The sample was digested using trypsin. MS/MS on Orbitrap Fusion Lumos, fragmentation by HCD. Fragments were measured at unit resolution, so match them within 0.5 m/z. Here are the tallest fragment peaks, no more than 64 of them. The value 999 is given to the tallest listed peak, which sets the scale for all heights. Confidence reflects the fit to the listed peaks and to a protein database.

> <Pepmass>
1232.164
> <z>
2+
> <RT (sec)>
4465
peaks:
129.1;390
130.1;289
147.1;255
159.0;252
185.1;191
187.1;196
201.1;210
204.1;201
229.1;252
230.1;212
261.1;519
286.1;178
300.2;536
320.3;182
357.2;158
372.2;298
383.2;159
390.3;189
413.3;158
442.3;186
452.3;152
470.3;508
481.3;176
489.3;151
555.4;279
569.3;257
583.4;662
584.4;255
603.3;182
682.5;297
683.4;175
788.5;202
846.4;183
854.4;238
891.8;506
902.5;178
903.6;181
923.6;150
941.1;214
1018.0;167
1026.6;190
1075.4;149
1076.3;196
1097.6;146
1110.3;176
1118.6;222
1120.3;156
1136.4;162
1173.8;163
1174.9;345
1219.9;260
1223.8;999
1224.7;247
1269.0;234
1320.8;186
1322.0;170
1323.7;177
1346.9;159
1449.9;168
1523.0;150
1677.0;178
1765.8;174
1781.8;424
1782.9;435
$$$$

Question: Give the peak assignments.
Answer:
147.1 y1 +K
261.1 y2 +N
390.3 y3 +E
489.3 y4 +V
603.3 y5 +N
788.5 y7 +GQ
902.5 y8 +N
1781.8 y16
891.8 y16++
941.1 y17++ +V
1174.9 y22++
229.1 b2 +DL
300.2 b3 +A
413.3 b4 +L
470.3 b5 +G
583.4 b6 +L
682.5 b7 +V
129.1 y1-H2O
372.2 y3-H2O
452.3 b5-H2O
201.1 a2
442.3 a5
555.4 a6
584.4 b6 M+1
683.4 b7 M+1
1782.9 y16 M+1

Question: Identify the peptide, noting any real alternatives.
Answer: DLALGLVPGDRLVEINGQNVENK
Match probability: 99%

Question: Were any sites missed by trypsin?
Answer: missed=1; after R11.

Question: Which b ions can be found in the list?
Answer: b2, b3, b4, b5, b6 and b7.

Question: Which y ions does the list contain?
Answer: y1, y2, y3, y4, y5, y7, y8, y16, y17 and y22.